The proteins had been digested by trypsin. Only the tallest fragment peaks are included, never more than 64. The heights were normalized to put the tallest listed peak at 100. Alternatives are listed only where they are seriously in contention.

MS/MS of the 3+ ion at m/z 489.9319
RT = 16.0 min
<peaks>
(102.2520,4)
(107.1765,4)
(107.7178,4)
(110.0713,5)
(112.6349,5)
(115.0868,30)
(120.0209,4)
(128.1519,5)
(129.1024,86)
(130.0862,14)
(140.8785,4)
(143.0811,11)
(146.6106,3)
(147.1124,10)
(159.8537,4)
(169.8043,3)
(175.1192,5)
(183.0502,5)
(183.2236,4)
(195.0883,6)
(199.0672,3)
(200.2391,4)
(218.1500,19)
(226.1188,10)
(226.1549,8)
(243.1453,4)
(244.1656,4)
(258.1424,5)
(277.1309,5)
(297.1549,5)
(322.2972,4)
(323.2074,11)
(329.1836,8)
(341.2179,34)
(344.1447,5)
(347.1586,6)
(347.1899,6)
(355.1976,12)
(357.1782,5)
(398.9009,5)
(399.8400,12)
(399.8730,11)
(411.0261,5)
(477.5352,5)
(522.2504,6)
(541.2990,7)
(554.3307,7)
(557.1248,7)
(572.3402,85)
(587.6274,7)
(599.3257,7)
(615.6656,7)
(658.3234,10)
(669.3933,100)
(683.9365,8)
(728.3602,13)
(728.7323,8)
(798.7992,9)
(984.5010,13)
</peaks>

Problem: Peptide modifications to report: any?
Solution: None to report.

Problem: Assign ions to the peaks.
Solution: 115.0868 a_2 | 129.1024 y_1-H2O | 130.0862 y_1-NH3 | 143.0811 b_2 | 147.1124 y_1 | 218.1500 y_2 | 226.1549 PK internal | 243.1453 NK internal | 323.2074 PPK internal | 329.1836 y_3-H2O | 344.1447 VDE internal | 347.1899 y_3 | 355.1976 PKE internal | 554.3307 y_5-H2O | 572.3402 y_5 | 599.3257 b_6 | 669.3933 y_6 | 728.3602 b_7 | 984.5010 y_9

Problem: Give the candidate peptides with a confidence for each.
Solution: AANKVDEAPPKEAK
Conf.: very high, 99%

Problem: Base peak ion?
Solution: The identity of the m/z 669.3933 peak is y_6: the last 6 residues (PPKEAK), charge 1+.

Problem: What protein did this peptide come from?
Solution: Putative 60s ribosomal protein L4 (G4VJ35), residues 357 to 370; number of other genes with the same peptide: 2.